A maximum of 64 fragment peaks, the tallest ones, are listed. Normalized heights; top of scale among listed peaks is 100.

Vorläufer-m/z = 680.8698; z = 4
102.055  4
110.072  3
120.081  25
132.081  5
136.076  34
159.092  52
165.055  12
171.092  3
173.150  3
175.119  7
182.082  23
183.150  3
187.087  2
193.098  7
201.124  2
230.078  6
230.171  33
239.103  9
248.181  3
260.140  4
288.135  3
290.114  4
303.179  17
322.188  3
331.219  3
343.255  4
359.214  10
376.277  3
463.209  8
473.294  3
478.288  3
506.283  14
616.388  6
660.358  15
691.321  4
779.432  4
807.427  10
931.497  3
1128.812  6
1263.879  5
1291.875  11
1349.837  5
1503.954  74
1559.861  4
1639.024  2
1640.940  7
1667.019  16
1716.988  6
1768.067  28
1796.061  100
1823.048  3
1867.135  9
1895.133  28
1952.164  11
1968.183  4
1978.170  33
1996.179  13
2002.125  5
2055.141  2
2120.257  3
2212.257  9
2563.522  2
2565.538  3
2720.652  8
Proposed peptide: (tmt)-IK(tmt)AK(tmt)YPDYEVTWANDGY (0.99)
Error: +1.3 ppm; Source protein: 14 kDa phosphohistidine phosphatase (PHPT1, Q9NRX4); Position in protein: 109-125; Measured neutral mass: 2719.450 Da; Residues whose order the peaks leave open: K2-K4, P6-D7, W12-D15
Fragment assignments: {"b(9)": 1796.061, "b(7)": 1503.954, "imm. W": 159.092, "imm. Y": 136.076, "tag ion": 230.171, "b(11)-H2O": 1978.170, "b(10)": 1895.133, "a(9)": 1768.067, "y(1)": 182.082, "b(8)": 1667.019, "b(11)": 1996.179, "b(5)": 1291.875, "y(2)": 239.103, "a(10)": 1867.135, "b(4)": 1128.812, "internal ND": 230.078, "a(5)": 1263.879, "imm. E": 102.055, "a(11)": 1968.183, "b(1)": 343.255, "internal TW-CO": 260.140, "internal TW": 288.135, "a(8)": 1639.024, "internal VT": 201.124}

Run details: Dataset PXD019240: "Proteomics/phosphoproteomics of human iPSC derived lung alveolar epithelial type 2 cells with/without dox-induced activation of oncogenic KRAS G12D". Sample source (organism): Homo sapiens. Sample details: strain: iPSC line with NKX2-1 GFP and SFTPC tdTomato reporters; material: iPSC-derived alveolar epithelial type 2 cells; genotype: doxycycline-inducible KRAS G12D in AAVS1; extract: whole proteome; tmt mix: doxycycline vs vehicle. Digested with trypsin. Note that the instrument was Q Exactive HF-X. Fragment peaks have been charge-reduced to 1+ wherever their charge could be determined.